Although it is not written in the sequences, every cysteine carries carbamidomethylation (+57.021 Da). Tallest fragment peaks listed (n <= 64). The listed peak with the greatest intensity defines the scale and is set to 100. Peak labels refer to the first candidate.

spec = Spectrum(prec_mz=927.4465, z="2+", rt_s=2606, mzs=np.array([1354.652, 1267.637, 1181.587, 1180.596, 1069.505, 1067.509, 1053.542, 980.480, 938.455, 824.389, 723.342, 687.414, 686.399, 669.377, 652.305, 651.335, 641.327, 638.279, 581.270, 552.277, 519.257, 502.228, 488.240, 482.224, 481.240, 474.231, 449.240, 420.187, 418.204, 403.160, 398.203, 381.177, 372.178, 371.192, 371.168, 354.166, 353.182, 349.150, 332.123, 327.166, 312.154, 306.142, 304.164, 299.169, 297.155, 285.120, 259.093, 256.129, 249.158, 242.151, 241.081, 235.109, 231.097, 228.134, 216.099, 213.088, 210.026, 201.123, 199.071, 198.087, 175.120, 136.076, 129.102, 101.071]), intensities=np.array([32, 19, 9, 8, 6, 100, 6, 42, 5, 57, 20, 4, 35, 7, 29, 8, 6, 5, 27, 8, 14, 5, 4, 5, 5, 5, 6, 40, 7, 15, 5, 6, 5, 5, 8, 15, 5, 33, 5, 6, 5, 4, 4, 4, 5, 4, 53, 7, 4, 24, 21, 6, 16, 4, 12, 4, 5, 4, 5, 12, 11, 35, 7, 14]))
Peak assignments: y10 (1067.509) | y7 (824.389) | b2 (259.093) | y9 (980.480) | int. AAYN (420.187) | immonium Y (136.076) | int. AYN (349.150) | y13 (1354.652) | y5 (652.305) | y4 (581.270) | int. IQ (242.151) | b2-18 (241.081) | y6 (723.342) | y12 (1267.637) | a2 (231.097) | b3-18 (354.166) | immonium Q (101.071) | int. QS-18 (198.087) | int. QS (216.099) | y11 (1180.596) | y3 (418.204) | int. AY (235.109) | b3 (372.178) | int. EIQ (371.192) | b4-18 (482.224) | int. EIQ-18 (353.182) | int. AAY (306.142) | y2 (304.164) | int. SI (201.123)
Peptide: EEIQSSISGVTAAYNRE
Reliability: 99%
Modifications: none
Elemental formula: C77H124N22O31
Precursor error: -1.0 ppm
Matched intensity: 72%
Cleavages seen: 13 of 16
Protein: Ras GTPase-activating-like protein IQGAP1 (Iqgap1, Q9JKF1)
Organism: Mus musculus
Cleavage: one end was not made by the enzyme

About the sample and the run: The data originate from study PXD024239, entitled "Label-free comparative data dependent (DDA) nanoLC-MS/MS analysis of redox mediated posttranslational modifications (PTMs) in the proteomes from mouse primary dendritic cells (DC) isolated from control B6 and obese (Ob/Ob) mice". The sample material stems from Mus musculus. The study asks whether obesity and type 2 diabetes-like metabolic conditions increase glycation, glycoxidation and carbonylation of proteins in antigen presenting cells. Dendritic cells were isolated from leptin-deficient Ob/Ob mice and age-matched C57BL/6 controls in biological triplicates, and label-free bottom-up proteomics mapped redox-mediated post-translational modifications. The proteins underwent trypsin digestion. Mass spectrometer used: Q Exactive HF.